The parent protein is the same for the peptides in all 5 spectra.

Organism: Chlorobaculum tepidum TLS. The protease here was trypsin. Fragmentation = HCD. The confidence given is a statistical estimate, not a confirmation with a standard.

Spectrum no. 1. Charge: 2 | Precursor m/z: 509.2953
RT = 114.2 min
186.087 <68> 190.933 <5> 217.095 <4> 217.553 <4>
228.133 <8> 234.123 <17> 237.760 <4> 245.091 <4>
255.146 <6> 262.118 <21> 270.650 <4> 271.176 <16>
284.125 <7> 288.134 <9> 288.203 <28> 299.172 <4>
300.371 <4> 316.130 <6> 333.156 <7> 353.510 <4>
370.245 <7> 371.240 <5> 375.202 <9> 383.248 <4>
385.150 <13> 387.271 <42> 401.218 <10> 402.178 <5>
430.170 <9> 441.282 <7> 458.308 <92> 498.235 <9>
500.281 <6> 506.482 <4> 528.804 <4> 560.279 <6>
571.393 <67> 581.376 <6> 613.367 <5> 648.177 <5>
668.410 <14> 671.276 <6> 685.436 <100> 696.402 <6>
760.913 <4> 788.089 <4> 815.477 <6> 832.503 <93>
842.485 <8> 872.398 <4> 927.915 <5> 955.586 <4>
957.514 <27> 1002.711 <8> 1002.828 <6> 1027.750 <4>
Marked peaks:
186.087: b2
228.133: NL internal
234.123: NF-CO internal
262.118: NF internal
271.176: y2-NH3
288.203: y2
299.172: NLA internal
316.130: b3-NH3
333.156: b3
370.245: y3-NH3
375.202: FNL internal
387.271: y3
430.170: b4-NH3
441.282: y4-NH3
458.308: y4
560.279: b5
571.393: y5
668.410: y6-NH3
685.436: y6
815.477: y7-NH3
832.503: y7
First choice: ANFNLAVIR
How sure: secure, 99%
Also possible: none close

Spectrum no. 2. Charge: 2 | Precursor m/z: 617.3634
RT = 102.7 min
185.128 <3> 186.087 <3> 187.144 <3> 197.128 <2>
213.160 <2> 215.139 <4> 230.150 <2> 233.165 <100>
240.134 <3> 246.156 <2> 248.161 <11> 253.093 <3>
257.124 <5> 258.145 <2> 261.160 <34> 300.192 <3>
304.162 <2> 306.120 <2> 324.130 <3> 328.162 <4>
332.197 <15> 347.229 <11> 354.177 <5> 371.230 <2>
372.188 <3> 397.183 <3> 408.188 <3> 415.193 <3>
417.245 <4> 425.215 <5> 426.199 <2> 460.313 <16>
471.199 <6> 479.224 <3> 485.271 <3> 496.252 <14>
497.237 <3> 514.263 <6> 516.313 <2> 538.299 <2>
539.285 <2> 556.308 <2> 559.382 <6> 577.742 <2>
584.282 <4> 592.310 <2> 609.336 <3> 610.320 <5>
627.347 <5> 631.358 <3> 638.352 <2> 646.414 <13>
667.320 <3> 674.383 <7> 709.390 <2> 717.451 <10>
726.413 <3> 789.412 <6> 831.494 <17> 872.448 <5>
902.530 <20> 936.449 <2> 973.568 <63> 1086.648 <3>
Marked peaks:
185.128: IA internal
186.087: AN internal
213.160: VI internal
230.150: y2-H2O
233.165: a2
240.134: ASV-H2O internal
248.161: y2
257.124: AAN internal
258.145: ASV internal
261.160: b2
300.192: SVI internal
328.162: AANA internal
332.197: b3
347.229: y3
371.230: ASVI internal
372.188: NASV internal
460.313: y4
559.382: y5
646.414: y6
717.451: y7
831.494: y8
902.530: y9
973.568: y10
1086.648: y11
First choice: FIAANASVIVTK
How sure: secure, 99%
Also possible: none close
Another precursor seems to contribute: HDAFLTTQM[+15.9949]DGTVIER (3+, m/z 617.30): b2 253.093, y2 304.162, b3 324.130, y3 417.245, b4 471.199, y4 516.313, b5 584.282, y6 674.383, y7 789.412, y8 936.449

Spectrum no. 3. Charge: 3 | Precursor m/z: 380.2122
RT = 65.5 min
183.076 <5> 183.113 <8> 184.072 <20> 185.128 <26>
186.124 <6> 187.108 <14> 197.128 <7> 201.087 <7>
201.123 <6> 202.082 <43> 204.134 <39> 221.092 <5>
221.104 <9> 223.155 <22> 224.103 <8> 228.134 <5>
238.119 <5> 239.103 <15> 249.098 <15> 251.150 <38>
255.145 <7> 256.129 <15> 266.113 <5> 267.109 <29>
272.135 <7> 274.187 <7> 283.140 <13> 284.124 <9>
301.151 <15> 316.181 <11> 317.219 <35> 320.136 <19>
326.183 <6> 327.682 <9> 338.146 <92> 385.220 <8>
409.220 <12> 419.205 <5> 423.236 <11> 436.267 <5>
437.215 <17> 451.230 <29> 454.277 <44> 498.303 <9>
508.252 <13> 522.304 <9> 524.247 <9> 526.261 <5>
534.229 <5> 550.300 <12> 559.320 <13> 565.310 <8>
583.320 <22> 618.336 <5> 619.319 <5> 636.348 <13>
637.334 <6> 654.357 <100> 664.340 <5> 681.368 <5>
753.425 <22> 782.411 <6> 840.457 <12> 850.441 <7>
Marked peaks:
185.128: b2
186.124: y2-H2O
187.108: y2-NH3
204.134: y2
283.140: NSV-H2O internal
301.151: NSV internal
317.219: y3
320.136: AEH-H2O internal
327.682: y6(2+)
338.146: AEH internal
436.267: y4-H2O
437.215: VAEH internal
451.230: AEHL internal
454.277: y4
565.310: y5-H2O
583.320: y5
636.348: y6-H2O
637.334: y6-NH3
654.357: y6
753.425: y7
840.457: y8
First choice: AINSVAEHLGK
How sure: secure, 99%
Also possible: none close

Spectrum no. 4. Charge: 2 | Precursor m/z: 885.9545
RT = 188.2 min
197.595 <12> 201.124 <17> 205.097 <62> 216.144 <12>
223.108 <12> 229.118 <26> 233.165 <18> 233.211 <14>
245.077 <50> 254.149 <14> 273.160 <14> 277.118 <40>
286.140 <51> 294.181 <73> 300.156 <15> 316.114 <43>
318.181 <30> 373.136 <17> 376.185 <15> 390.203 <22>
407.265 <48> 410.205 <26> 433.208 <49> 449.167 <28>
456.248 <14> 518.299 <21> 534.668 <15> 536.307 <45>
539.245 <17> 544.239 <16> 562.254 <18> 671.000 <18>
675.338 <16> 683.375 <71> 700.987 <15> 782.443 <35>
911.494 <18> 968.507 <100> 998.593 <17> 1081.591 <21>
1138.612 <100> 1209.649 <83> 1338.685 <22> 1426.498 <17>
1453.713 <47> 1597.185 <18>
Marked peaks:
201.124: ID-CO internal
205.097: b2
229.118: ID internal
245.077: DE internal
277.118: FE internal
286.140: GID internal
294.181: y2
300.156: LGE internal
316.114: DEA internal
318.181: b3
373.136: DEAG internal
376.185: EVF internal
390.203: FEL internal
407.265: y3
433.208: b4
518.299: y4-H2O
536.307: y4
544.239: b5-H2O
562.254: b5
683.375: y5
782.443: y6
911.494: y7
968.507: y8
1081.591: y9
1138.612: y10
1209.649: y11
1338.685: y12
1453.713: y13
First choice: FGIDEAGLGEVFELFK
How sure: secure, 99%
Also possible: none close

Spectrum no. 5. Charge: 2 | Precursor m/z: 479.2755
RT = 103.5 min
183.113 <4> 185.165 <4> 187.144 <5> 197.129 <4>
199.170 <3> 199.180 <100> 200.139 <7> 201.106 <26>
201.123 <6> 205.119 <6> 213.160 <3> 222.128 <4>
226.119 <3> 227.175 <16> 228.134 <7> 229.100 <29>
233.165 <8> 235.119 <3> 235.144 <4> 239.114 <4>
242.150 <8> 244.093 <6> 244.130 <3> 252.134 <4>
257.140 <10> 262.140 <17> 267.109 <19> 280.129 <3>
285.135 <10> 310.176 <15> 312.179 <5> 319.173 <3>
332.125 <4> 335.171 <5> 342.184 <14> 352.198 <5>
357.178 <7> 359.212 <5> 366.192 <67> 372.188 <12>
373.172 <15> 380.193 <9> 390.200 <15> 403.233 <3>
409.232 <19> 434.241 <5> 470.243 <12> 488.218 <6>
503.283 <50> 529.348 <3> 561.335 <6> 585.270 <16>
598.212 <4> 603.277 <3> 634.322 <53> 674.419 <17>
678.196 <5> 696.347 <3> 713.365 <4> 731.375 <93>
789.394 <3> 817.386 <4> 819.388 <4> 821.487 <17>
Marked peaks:
199.180: a2
201.106: PM-CO internal
227.175: b2
229.100: PM internal
242.150: LQ internal
244.093: QD internal
244.130: y2-H2O
262.140: y2
342.184: IPM internal
357.178: LQD internal
366.192: y6(2+)
372.188: y3-H2O
373.172: y3-NH3
390.200: y3
470.243: PMLQ internal
488.218: MLQD internal
503.283: y4
585.270: PMLQD internal
634.322: y5
713.365: y6-H2O
731.375: y6
First choice: LIPMLQDK
How sure: secure, 99%
Also possible: none close

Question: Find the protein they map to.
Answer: Diaminopimelate decarboxylase (lysA, Q8KCP2).

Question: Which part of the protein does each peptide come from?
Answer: ANFNLAVIR (64-72), AINSVAEHLGK (135-145), FGIDEAGLGEVFELFK (174-189), LIPMLQDK (263-270), FIAANASVIVTK (281-292).

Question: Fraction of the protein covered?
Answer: They cover 13% of the protein, 56 of its 416 residues.